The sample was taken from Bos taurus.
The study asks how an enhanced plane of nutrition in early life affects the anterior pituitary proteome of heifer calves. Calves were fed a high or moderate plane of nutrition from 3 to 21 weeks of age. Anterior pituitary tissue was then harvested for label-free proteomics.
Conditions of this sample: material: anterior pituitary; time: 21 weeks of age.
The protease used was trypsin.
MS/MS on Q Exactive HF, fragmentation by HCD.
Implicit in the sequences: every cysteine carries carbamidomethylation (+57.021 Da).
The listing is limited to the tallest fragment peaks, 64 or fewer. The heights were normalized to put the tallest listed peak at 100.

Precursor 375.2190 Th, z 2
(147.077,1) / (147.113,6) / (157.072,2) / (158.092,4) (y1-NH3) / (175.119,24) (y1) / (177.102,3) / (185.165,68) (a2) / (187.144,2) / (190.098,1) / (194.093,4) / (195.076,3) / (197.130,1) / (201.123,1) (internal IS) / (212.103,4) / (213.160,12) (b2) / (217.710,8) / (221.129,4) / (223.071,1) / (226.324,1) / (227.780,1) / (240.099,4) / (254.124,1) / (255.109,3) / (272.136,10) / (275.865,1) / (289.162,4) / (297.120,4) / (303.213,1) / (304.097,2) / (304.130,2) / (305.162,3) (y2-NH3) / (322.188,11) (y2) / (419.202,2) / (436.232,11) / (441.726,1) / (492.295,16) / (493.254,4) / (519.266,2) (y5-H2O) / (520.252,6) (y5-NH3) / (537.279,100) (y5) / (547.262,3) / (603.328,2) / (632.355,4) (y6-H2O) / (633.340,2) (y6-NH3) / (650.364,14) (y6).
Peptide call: VISAGFR
Confidence: 0.90
PTMs: none
Chemical formula: C34H56N10O9
Calculated monoisotopic mass: 748.4232 Da
Matched intensity: 69%
Bond coverage: 4 of 6
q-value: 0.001
From protein: Transmembrane protein 156 (TMEM156, A0AAA9TRG0)
Neutral mass: 748.423 Da
Stretches of unproven order: S3-G5